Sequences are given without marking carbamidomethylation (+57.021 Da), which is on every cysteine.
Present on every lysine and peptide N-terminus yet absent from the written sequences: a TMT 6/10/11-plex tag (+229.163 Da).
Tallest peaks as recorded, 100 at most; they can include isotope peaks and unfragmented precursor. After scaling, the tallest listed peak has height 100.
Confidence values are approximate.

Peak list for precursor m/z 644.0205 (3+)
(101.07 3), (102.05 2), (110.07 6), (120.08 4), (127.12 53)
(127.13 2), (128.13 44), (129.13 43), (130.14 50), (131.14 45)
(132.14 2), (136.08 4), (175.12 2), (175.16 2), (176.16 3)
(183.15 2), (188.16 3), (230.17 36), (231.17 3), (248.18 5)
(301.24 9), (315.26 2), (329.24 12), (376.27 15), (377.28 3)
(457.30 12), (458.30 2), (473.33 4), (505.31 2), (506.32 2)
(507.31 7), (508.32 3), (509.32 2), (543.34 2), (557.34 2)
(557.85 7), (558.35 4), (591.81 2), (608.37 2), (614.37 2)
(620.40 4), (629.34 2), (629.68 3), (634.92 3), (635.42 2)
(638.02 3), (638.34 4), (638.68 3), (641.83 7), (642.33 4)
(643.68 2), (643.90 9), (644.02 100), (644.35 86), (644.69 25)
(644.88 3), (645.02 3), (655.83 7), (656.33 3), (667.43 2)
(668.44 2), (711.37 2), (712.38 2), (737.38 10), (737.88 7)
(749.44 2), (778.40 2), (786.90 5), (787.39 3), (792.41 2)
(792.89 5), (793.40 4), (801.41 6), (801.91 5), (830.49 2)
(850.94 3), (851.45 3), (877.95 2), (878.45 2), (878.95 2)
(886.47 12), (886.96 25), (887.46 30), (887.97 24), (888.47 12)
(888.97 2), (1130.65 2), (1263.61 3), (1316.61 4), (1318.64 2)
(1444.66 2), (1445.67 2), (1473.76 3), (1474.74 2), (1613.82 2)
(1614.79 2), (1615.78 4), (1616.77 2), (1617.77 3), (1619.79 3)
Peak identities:
mz,ion
376.27,y1 +K
507.31,y2 +M
620.40,y3 +I
1263.61,y9
1473.76,y11 +PI
737.38,y11^2+
801.41,y12^2+ +Q
329.24,b1 +V
457.30,b2 +Q
667.43,b4 +PI
830.49,b5 +Y
792.41,y12-H2O^2+
792.89,y12-NH3^2+
301.24,a1
638.02,precursor-H2O^3+
638.34,precursor-NH3^3+
644.02,precursor^3+
101.07,imm Q
136.08,imm Y
230.17,tag ion
127.12,reporter
127.13,reporter
128.13,reporter
129.13,reporter
130.14,reporter
131.14,reporter
132.14,reporter isotope
231.17,tag ion isotope
377.28,y1 isotope
458.30,b2 isotope
508.32,y2 isotope
509.32,y2 2nd isotope
638.68,precursor-NH3^3+ isotope
644.35,precursor^3+ isotope
644.69,precursor^3+ 2nd isotope
645.02,precursor^3+ 3rd isotope
668.44,b4 isotope
737.88,y11^2+ isotope
793.40,y12-NH3^2+ isotope
801.91,y12^2+ isotope
Putative peptide: VQPIYGGTNEIMK plus a sodium ion in place of a proton (+21.982 Da), site not determined
Assignment confidence: good

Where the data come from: The sample was prepared from Gallus gallus. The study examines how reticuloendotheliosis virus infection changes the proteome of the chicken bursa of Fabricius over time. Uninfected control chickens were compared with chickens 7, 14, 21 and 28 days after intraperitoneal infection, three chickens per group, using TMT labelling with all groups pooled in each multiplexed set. Experimental condition: strain: specific-pathogen-free chicken; material: bursa of Fabricius; fraction: 5. Digestion protease: trypsin. Spectra were acquired by HCD fragmentation; the instrument was Q Exactive Plus.